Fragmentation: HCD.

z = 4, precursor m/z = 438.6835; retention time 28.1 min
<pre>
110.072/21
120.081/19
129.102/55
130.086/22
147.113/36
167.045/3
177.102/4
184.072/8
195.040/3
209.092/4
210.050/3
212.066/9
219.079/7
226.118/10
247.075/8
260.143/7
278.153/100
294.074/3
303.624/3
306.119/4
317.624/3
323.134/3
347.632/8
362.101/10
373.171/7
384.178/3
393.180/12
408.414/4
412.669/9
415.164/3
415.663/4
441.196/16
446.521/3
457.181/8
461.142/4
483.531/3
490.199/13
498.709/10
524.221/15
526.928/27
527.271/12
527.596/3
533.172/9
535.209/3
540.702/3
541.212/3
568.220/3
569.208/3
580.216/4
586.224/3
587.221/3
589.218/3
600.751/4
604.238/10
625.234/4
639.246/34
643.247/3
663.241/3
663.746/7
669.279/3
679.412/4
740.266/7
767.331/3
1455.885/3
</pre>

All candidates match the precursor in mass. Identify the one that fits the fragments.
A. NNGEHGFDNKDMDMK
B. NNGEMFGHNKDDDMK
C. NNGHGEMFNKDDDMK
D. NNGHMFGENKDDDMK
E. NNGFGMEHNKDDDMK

Candidate A. A count of matched b and y ions gives 11 for A, 6 for B, 4 for C, 3 for D and 4 for E.

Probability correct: 99%
Matched peaks:
m/z 110.07: imm H
m/z 120.08: imm F
m/z 129.10: y1-H2O
m/z 130.09: y1-NH3
m/z 147.11: y1
m/z 212.07: b2-NH3
m/z 219.08: int DM-CO
m/z 247.08: int DM
m/z 260.14: y2-H2O
m/z 278.15: y2
m/z 362.10: int DMD
m/z 384.18: y6++
m/z 393.18: y3
m/z 441.20: y7++
m/z 446.52: y11+++
m/z 457.18: int HGFD
m/z 490.20: y8-NH3++
m/z 498.71: y8++
m/z 524.22: y4
m/z 600.75: y10++
m/z 639.25: y5
m/z 669.28: y11++